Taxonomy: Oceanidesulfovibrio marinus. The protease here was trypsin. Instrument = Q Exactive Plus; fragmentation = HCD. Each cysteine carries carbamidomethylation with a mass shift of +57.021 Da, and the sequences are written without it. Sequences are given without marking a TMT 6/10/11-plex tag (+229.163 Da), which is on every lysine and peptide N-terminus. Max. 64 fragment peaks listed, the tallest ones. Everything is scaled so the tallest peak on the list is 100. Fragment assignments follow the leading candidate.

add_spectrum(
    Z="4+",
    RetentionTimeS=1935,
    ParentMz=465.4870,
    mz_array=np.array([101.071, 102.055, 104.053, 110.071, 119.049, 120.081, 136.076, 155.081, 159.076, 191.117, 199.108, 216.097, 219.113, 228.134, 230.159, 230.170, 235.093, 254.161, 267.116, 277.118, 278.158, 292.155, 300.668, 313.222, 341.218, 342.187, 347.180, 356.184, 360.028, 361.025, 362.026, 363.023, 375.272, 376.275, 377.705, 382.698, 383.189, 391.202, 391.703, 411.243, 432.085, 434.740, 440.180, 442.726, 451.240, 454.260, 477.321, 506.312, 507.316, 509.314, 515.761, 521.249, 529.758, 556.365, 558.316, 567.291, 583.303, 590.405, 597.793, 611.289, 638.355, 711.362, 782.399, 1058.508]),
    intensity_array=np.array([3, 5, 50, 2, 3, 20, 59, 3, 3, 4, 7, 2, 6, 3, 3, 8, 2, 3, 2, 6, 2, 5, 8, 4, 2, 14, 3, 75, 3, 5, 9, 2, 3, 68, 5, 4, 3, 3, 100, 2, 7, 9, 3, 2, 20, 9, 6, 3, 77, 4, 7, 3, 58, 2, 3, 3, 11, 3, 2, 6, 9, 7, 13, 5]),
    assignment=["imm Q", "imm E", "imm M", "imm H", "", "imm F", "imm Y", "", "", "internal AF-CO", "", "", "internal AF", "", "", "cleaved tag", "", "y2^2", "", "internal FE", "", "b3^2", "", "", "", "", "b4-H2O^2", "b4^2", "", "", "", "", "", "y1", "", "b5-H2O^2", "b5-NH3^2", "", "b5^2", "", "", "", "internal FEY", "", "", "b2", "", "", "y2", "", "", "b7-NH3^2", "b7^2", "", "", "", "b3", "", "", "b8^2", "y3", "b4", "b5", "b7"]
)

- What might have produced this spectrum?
  * SHEQAFEYMMK (confidence 99%)